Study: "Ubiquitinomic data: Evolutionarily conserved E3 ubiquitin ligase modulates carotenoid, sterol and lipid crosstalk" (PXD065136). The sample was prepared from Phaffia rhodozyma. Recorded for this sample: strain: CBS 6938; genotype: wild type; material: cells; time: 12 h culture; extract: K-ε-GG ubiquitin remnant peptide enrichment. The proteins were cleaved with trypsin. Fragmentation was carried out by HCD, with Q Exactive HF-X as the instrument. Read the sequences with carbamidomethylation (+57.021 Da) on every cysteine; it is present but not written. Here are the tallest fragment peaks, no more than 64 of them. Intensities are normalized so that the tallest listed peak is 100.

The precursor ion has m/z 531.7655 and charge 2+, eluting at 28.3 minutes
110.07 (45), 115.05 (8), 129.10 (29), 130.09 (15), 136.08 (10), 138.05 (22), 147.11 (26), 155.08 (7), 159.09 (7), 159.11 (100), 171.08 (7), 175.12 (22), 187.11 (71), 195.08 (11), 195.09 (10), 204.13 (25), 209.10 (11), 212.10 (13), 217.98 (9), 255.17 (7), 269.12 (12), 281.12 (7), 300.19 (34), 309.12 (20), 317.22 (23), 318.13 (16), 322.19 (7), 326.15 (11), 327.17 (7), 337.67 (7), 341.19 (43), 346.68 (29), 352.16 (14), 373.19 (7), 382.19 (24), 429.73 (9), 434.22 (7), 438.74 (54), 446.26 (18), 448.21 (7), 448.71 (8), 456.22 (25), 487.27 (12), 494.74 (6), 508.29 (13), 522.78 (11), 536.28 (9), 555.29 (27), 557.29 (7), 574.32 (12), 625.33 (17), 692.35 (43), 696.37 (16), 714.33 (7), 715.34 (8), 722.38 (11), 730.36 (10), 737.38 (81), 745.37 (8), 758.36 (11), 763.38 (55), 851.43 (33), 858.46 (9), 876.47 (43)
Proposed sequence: GGPNYQEGLK
Assignment confidence: 99%
PTMs: none
Elemental formula: C46H71N13O16
Mass error: +2.1 ppm
Backbone bonds with an ion: 7 of 9
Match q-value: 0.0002
Observed mass: 1061.516 Da
Order taken from the database: G8-L9
Labelled peaks:
mz,ion
147.11,y1
317.22,y3
446.26,y4
574.32,y5
737.38,y6
851.43,y7
115.05,b2
212.10,b3
326.15,b4
129.10,y1-H2O
130.09,y1-NH3
300.19,y3-NH3
557.29,y5-NH3
494.74,y9-NH3++
309.12,b4-NH3
269.12,internal GPN
136.08,imm. Y